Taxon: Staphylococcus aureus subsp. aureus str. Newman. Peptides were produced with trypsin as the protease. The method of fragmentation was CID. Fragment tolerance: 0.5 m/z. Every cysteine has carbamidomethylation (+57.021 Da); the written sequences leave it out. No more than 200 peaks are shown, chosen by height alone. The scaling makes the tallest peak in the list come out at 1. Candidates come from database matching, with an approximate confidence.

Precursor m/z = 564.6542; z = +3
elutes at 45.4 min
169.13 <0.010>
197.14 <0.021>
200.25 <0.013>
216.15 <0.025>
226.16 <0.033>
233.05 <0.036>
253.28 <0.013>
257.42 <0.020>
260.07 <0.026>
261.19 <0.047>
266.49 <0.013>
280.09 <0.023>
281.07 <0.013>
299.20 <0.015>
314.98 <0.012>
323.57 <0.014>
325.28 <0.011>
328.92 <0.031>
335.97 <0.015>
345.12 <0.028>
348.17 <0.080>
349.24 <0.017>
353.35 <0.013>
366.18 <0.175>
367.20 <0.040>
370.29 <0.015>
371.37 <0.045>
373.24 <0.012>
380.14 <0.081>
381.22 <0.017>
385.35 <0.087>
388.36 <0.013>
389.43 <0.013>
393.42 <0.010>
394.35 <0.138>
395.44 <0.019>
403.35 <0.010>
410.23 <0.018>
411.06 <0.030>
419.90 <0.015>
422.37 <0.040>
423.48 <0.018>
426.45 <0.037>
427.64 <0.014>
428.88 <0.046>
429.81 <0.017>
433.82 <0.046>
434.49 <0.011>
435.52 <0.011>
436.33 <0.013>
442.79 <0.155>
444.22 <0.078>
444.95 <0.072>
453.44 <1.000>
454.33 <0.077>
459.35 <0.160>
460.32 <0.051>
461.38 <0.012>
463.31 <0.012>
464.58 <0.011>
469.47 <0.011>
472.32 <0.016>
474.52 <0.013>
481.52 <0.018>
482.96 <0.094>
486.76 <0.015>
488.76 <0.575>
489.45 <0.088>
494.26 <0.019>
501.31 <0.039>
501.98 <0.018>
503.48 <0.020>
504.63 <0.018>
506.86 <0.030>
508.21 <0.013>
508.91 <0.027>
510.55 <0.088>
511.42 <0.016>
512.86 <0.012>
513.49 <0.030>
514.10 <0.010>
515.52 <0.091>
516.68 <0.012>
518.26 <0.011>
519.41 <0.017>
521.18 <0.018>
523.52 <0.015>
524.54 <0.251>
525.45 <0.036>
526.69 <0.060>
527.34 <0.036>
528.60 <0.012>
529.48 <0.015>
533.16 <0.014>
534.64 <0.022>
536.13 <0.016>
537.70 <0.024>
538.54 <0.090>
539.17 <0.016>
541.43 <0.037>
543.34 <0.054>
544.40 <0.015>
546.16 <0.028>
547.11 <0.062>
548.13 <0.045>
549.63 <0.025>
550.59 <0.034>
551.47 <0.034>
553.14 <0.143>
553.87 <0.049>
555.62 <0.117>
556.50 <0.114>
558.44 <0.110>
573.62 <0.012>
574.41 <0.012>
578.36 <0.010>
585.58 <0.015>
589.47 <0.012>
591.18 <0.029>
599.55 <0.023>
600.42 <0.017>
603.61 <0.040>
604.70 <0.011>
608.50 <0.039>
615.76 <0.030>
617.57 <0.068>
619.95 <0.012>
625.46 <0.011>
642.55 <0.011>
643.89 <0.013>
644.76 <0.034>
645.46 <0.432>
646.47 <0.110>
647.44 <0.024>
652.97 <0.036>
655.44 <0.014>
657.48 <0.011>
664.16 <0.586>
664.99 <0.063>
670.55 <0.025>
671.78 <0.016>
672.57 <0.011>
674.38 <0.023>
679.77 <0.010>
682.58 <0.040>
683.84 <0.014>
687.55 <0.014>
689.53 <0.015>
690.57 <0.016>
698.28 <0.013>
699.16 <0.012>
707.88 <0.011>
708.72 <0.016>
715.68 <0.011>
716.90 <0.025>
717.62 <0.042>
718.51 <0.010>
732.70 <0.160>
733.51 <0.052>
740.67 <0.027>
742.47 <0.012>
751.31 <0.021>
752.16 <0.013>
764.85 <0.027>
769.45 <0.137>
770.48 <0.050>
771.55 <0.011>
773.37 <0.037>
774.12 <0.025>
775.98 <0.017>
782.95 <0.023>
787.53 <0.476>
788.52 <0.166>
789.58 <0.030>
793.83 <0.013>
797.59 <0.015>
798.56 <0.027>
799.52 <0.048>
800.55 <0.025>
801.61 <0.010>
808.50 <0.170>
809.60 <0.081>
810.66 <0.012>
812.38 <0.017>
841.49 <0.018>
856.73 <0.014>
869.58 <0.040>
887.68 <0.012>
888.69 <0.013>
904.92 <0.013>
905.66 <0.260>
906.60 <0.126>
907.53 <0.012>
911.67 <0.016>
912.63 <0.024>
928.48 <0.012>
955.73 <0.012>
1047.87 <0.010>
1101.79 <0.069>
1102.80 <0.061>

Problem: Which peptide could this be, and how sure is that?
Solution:
  LDHPKPVPYSVAQIK	secure

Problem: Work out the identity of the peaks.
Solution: 453.44 y8²⁺, 664.16 y12²⁺, 488.76 y13³⁺, 787.53 b7, 645.46 y6, 905.66 y8, 524.54 b9²⁺, 366.18 b3, 808.50 y7, 788.52 b7 13C, 459.35 y4, 732.70 y13²⁺, 442.79 b8²⁺, 394.35 b7²⁺, 769.45 b7-H2O, 906.60 y8 13C, 558.44 y5, 646.47 y6 13C, 515.52 b9-H2O²⁺, 385.35 b7-H2O²⁺, 809.60 y7 13C, 460.32 y4 13C, 367.20 b3 13C, 541.43 y5-NH3, 716.90 b13²⁺